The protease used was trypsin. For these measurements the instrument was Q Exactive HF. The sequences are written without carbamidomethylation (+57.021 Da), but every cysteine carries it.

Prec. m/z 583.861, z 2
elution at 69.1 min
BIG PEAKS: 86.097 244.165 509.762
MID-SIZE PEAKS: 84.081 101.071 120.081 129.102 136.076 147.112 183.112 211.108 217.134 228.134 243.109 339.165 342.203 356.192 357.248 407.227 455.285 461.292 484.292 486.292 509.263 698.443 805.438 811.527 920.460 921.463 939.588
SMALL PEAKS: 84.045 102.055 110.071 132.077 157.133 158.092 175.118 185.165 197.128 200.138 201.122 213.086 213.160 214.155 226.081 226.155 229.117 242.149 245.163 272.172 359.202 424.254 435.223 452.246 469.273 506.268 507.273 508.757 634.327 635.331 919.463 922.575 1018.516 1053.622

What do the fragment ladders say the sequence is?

For the precursor at m/z 583.861 in charge state 2+, the neutral mass is 1165.707 Da.

y series, C-terminal residue first, counted from water plus a proton (19.018):
y1 147.112: +128.094 = K
y2 244.165: +97.053 = P
y3 357.248: +113.083 = L/I
y4 486.292: +129.044 = E
y6 698.443: +212.151 = tentatively L/I + V, order unknown
y7 811.527: +113.084 = L/I
y8 939.588: +128.061 = Q
y9 1053.622: +114.034 = N
From the final y ion to the whole peptide (MH+): 113.09 = L/I

b ions in order from the N-terminus, measured from a proton (1.007):
b2 228.134: +227.127 = tentatively A + R, or L/I + N, or Q + V, order unknown
b3 356.192: +128.058 = Q
b4 469.273: +113.081 = L/I

These steps get as far as LNQL<gap 212.151>ELPK, leaving the gaps open. L stands for leucine or isoleucine, which have the same mass.

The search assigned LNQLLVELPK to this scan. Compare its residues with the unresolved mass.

- LV: calculated 212.152, observed 212.151
The peptide's calculated mass is 1165.707 Da.

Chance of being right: 99%
Assignments: 84.045 = imm. E-H2O, 84.081 = imm. K-NH3, 86.097 = imm. L/I, 101.071 = imm. Q, 102.055 = imm. E, 129.102 = y1-H2O, 147.112 = y1, 185.165 = int. LV-CO, 200.138 = a2, 201.122 = int. VE-CO, 211.108 = b2-NH3, 213.160 = int. LV, 214.155 = int. QL-CO, 226.155 = y2-H2O, 228.134 = b2, 229.117 = int. VE, 242.149 = int. QL, 243.109 = int. NQ, 244.165 = y2, 339.165 = b3-NH3, 342.203 = int. LVE, 356.192 = b3, 357.248 = y3, 452.246 = b4-NH3, 455.285 = int. LLVE, 461.292 = y8-H2O 2+, 469.273 = b4, 486.292 = y4, 698.443 = y6, 811.527 = y7, 939.588 = y8, 1053.622 = y9